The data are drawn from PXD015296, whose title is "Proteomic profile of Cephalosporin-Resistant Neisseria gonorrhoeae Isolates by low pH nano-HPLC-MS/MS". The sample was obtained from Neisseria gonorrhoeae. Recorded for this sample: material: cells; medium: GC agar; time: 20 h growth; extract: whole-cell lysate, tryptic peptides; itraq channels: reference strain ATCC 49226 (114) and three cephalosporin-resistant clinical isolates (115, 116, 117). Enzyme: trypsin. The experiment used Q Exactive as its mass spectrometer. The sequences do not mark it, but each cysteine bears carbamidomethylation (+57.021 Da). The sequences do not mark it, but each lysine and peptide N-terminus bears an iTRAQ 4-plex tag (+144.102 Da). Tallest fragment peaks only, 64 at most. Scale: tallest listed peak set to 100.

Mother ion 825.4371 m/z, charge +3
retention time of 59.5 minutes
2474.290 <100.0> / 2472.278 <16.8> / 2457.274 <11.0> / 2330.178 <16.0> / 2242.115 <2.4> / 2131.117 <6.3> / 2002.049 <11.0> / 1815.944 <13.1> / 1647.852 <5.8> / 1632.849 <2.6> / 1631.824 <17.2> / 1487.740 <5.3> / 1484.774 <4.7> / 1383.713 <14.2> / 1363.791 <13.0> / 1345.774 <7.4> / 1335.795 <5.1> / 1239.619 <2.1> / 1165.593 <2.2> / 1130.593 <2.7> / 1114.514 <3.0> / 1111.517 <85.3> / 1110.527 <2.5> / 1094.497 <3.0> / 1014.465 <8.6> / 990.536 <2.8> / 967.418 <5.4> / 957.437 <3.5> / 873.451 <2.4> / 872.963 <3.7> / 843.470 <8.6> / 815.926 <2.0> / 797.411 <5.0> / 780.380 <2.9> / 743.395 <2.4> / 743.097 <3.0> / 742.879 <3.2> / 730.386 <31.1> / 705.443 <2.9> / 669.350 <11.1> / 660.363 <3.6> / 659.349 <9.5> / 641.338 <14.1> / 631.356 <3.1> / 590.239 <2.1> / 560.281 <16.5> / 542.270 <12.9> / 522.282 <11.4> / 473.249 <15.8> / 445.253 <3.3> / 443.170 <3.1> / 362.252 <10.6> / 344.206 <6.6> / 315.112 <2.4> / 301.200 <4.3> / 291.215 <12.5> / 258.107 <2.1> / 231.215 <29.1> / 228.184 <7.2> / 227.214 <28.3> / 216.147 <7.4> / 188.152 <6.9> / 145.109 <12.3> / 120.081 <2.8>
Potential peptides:
#1 AQESVAIFTKPGCQFCAK (very high, 99%)
Mods: only the fixed ones | Calculated mass: 2473.2823 Da | Mass error: +2.9 ppm | Explained intensity: 76% | Backbone bonds with an ion: 17 of 17 | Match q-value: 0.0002 | Neutral mass: 2473.289 Da | Order not shown by the fragments: none
Annotated peaks:
immonium F	120.08
cleaved tag	145.11
a1	188.15
b1	216.15
internal QE	258.11
y1	291.22
internal PGC	315.11
b2	344.21
y2	362.25
internal PGCQ	443.17
a3	445.25
b3	473.25
y3	522.28
b4-H2O	542.27
b4	560.28
internal PGCQF	590.24
a5	631.36
b5-H2O	641.34
b5	659.35
y4	669.35
b6	730.39
y10^2	742.88
y5-NH3	780.38
y5	797.41
b7	843.47
y12^2	872.96
y6	957.44
b8	990.54
y7	1014.47
y8-NH3	1094.50
y8	1111.52
a10	1335.80
b10-H2O	1345.77
b10	1363.79
y9	1383.71
y10	1484.77
y11	1631.82
y13	1815.94
y15	2002.05
y16	2131.12
y17-NH3	2242.12
precursor	2474.29